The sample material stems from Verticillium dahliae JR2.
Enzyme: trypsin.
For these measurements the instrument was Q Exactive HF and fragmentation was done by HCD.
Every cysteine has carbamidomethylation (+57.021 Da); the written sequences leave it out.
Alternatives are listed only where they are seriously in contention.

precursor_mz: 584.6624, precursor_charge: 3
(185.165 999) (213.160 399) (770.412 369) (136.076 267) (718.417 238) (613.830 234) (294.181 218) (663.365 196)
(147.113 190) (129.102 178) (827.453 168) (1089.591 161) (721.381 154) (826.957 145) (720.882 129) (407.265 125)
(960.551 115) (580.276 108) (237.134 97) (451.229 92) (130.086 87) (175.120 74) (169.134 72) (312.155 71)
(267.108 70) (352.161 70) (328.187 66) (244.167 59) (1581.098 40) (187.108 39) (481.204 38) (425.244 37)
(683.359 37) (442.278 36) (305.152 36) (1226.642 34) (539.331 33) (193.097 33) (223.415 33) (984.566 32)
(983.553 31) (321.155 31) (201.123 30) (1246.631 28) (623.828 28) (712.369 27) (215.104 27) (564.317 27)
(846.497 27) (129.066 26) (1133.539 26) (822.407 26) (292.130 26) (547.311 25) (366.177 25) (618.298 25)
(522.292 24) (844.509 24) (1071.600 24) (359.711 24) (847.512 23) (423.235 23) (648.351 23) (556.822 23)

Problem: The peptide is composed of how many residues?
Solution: Its length is 15 residues.

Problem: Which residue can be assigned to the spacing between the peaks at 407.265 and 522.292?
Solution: Gap of 115.027 observed, consistent with residue mass 115.027 for aspartate (D).

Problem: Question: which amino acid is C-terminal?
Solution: K = lysine.

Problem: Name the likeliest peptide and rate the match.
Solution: VLVDVHENKPVDLFK
Reliability: 99%

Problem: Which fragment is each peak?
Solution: 129.10 (y1-18); 130.09 (y1-17); 147.11 (y1); 185.17 (a2); 187.11 (internal VD-28); 213.16 (b2); 215.10 (internal VD); 237.13 (internal VH); 267.11 (internal HE); 294.18 (y2); 312.16 (internal PVD); 328.19 (internal LVD); 352.16 (internal DVH); 359.71 (y6^2); 366.18 (internal VHE); 407.27 (y3); 451.23 (internal VDVH); 481.20 (internal DVHE); 522.29 (y4); 613.83 (y10^2); 663.37 (y11^2); 712.37 (y12-17^2); 718.42 (y6); 720.88 (y12^2); 721.38 (b13-17^2); 770.41 (y13^2); 826.96 (y14^2); 827.45 (y14^2 isotope); 960.55 (y8); 1089.59 (y9); 1226.64 (y10)